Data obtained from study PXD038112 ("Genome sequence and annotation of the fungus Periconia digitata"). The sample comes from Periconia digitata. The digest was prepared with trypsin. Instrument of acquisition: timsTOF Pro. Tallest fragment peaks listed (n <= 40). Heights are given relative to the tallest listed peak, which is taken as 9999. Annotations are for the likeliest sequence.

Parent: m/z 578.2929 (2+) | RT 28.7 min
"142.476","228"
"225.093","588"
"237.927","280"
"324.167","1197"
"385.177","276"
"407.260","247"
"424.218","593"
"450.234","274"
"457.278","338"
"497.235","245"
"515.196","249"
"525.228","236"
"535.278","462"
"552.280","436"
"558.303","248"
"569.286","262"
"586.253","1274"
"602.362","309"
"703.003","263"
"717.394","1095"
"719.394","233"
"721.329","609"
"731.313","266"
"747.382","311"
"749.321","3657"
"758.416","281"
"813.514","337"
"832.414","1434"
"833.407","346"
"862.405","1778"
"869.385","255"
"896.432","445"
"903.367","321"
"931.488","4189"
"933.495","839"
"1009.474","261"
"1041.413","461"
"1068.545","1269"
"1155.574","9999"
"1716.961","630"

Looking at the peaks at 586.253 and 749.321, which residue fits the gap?
It works out to 163.068, which fits tyrosine (Y) (residue mass 163.063).

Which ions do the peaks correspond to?
407.260 y3; 717.394 y5; 832.414 y6; 931.488 y7; 1068.545 y8; 324.167 b3; 586.253 b5; 749.321 b6; 862.405 b7; 1009.474 b8; 731.313 b6-H2O; 721.329 a6; 569.286 parent-H2O++; 1155.574 parent; 424.218 int(FYI); 525.228 int(VDFY)

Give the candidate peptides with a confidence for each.
SHVDFYIFK (prob. 99%)

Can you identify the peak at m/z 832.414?
The annotation at m/z 832.414 is y6, which stands for the last 6 residues (DFYIFK), charge 1+.

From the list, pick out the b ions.
b3, b5, b6, b7 and b8.

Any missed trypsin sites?
Zero.